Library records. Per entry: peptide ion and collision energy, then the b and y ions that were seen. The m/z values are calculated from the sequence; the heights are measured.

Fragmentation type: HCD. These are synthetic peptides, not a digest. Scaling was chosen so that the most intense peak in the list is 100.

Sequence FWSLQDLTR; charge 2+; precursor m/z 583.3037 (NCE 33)
175.119 4 y(1)
276.167 3 y(2)
334.155 18 b(2)
389.251 8 y(3)
421.187 4 b(3)
504.278 9 y(4)
509.769 2 y(8)++
632.336 15 y(5)
745.420 15 y(6)
832.452 100 y(7)
1018.532 8 y(8)

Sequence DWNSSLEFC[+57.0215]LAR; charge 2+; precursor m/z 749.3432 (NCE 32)
175.119 30 y(1)
246.156 40 y(2)
302.114 87 b(2)
359.240 17 y(3)
416.156 24 b(3)
454.737 2 y(7)++
503.188 10 b(4)
519.271 37 y(4)
590.221 1 b(5)
666.339 85 y(5)
703.305 1 b(6)
795.382 91 y(6)
832.347 1 b(7)
908.466 75 y(7)
995.498 88 y(8)
1082.530 95 y(9)
1196.573 100 y(10)

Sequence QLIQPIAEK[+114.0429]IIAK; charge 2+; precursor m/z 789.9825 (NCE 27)
147.113 4 y(1)
218.150 6 y(2)
242.150 34 b(2)
331.234 5 y(3)
355.234 22 b(3)
444.318 2 y(4)
483.293 13 b(4)
548.840 13 y(9)++
612.869 8 y(10)++
669.411 3 y(11)++
686.456 3 y(5)
815.499 8 y(6)
886.536 15 y(7)
999.620 4 y(8)
1096.672 100 y(9)
1224.731 26 y(10)
1337.815 16 y(11)

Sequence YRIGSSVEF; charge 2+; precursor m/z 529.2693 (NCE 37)
166.086 100 y(1)
295.129 3 y(2)
320.172 9 b(2)
433.256 2 b(3)
490.277 3 b(4)
577.309 7 b(5)
664.341 73 b(6)
763.410 45 b(7)
892.452 44 b(8)

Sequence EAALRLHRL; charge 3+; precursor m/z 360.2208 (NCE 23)
213.135 1 y(3)++
269.677 1 y(4)++
288.203 3 y(2)
347.727 31 y(5)++
404.269 41 y(6)++
425.262 9 y(3)
439.788 100 y(7)++
474.280 5 b(8)++
475.306 24 y(8)++
538.346 5 y(4)

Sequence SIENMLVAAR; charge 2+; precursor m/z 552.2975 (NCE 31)
175.119 9 y(1)
201.123 36 b(2)
246.156 7 y(2)
317.193 28 y(3)
330.166 6 b(3)
416.262 42 y(4)
444.209 5 b(4)
529.346 51 y(5)
575.249 6 b(5)
660.386 25 y(6)
774.429 51 y(7)
903.472 100 y(8)

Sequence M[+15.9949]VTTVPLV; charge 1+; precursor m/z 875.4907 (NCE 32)
231.170 6 y(2)
247.111 100 b(2)
328.223 53 y(3)
348.159 42 b(3)
427.292 9 y(4)
449.206 35 b(4)
548.275 12 b(5)

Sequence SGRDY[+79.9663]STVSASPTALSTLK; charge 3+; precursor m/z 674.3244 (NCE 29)
147.113 4 y(1)
367.226 2 y(7)++
415.753 42 y(8)++
424.153 3 b(7)++
448.277 8 y(4)
459.269 14 y(9)++
473.687 3 b(8)++
517.203 9 b(9)++
552.721 7 b(10)++
561.361 7 y(5)
596.238 4 b(11)++
632.398 10 y(6)
659.219 3 b(5)
733.445 11 y(7)
746.250 3 b(6)
830.498 100 y(8)
847.298 22 b(7)
917.530 46 y(9)
946.367 23 b(8)
988.567 22 y(10)
1033.399 3 b(9)
1075.599 31 y(11)
1104.436 3 b(10)
1191.468 8 b(11)

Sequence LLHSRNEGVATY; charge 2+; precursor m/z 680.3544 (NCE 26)
182.081 23 y(1)
227.175 4 b(2)
283.129 45 y(2)
354.166 13 y(3)
364.234 17 b(3)
425.730 3 b(7)++
454.241 24 b(8)++
503.775 60 b(9)++
539.294 100 b(10)++
567.270 71 y(10)++
589.817 92 b(11)++
607.367 2 b(5)
623.812 8 y(11)++
639.298 2 y(6)
721.410 3 b(6)
850.453 10 b(7)
907.474 12 b(8)
909.442 6 y(8)
996.474 24 y(9)
1006.543 53 b(9)
1077.580 53 b(10)
1133.533 13 y(10)
1178.628 7 b(11)

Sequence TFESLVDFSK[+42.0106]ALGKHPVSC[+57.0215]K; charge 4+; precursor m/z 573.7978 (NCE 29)
147.113 12 y(1)
249.123 50 b(2)
295.652 11 y(5)++
378.166 8 b(3)
394.175 11 y(3)
456.740 3 y(8)++
500.938 4 y(13)+++
513.282 3 y(9)++
539.280 19 y(14)+++
548.800 13 y(10)++
572.303 25 y(15)+++
578.282 3 b(5)
590.297 26 y(5)
609.998 13 y(16)+++
633.853 12 y(11)++
639.008 15 y(17)+++
677.369 40 y(12)++
682.023 10 y(18)+++
727.356 11 y(6)
750.903 42 y(13)++
808.417 100 y(14)++
857.951 76 y(15)++
912.472 9 y(8)
914.493 17 y(16)++
958.009 16 y(17)++
1025.556 4 y(9)
1096.593 4 y(10)

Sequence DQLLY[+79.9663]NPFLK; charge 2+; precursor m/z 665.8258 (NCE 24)
147.113 6 y(1)
244.093 100 b(2)
260.197 4 y(2)
357.177 53 b(3)
470.261 10 b(4)
487.741 5 y(7)++
504.318 11 y(4)
544.283 38 y(8)++
608.312 1 y(9)++
618.361 11 y(5)
713.291 4 b(5)
827.333 2 b(6)
861.391 73 y(6)
974.475 88 y(7)
1071.455 2 b(8)
1087.559 74 y(8)
1184.539 2 b(9)

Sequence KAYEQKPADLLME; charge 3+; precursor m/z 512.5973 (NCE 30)
148.060 100 y(1)
200.139 8 b(2)
279.101 33 y(2)
363.203 5 b(3)
458.744 3 y(8)++
492.245 5 b(4)
516.261 12 b(9)++
572.803 32 b(10)++
620.304 9 b(5)
629.346 33 b(11)++
694.866 5 b(12)++
748.399 7 b(6)
916.489 2 b(8)
1031.516 4 b(9)
1144.600 2 b(10)

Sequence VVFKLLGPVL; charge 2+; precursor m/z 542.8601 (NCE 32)
132.102 27 y(1)
199.144 46 b(2)
328.223 10 y(3)
346.213 4 b(3)
385.245 15 y(4)
427.779 6 b(8)++
498.329 6 y(5)
587.392 12 b(5)
700.476 13 b(6)
739.508 16 y(7)
757.497 100 b(7)
854.550 8 b(8)
886.576 91 y(8)
953.618 13 b(9)
985.644 10 y(9)